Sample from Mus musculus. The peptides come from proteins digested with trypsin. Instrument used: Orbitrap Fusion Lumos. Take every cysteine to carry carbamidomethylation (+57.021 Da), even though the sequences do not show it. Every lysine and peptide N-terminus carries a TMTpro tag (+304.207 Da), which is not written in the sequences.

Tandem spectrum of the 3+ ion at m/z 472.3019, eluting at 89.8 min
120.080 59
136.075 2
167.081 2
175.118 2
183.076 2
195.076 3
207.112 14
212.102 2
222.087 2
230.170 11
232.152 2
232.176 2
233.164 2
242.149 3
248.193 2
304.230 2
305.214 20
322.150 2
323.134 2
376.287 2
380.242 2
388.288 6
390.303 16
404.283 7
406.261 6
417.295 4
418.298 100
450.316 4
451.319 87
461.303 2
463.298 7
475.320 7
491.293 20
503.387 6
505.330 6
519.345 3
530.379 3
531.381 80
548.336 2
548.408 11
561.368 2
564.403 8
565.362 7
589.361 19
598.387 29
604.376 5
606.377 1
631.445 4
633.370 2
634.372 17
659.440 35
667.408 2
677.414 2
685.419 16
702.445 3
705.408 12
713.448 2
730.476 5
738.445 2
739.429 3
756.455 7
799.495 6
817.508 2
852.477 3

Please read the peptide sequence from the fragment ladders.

With a charge of 3+, the precursor at m/z 472.3019 amounts to 1413.884 Da as a neutral molecule.

Beginning at water plus a proton (19.018), read the y ions from the C-terminus:
y1 451.319: +432.301 = K(+304.21)
y2 598.387: +147.068 = F
y3 685.419: +87.032 = S
y4 756.455: +71.036 = A
Step from the final y ion to the whole peptide (MH+): 658.44 = a gap, left open

Here is the b series, read from the N-terminus and starting from a proton (1.007):
b1 418.298: +417.291 = L/I with the terminal +304.21
b2 531.381: +113.083 = L/I
b3 659.440: +128.059 = Q
b4 730.476: +71.036 = A
b5 817.508: +87.032 = S
From the final b ion to the full peptide (MH+, water subtracted): 579.37 = maybe F + K(+304.21); order not shown

LLQASFK is the matched peptide, and its calculated mass is 1413.884 Da. The ladders do not distinguish L from I.

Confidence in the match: 0.98
Fragment annotation: 120.080 (immonium F); 242.149 (LQ internal); 305.214 (cleaved tag); 390.303 (a1); 418.298 (b1); 451.319 (y1); 503.387 (a2); 531.381 (b2); 598.387 (y2); 631.445 (a3); 659.440 (b3); 667.408 (y3-H2O); 685.419 (y3); 713.448 (b4-NH3); 730.476 (b4); 738.445 (y4-H2O); 739.429 (y4-NH3); 756.455 (y4); 799.495 (b5-H2O); 817.508 (b5)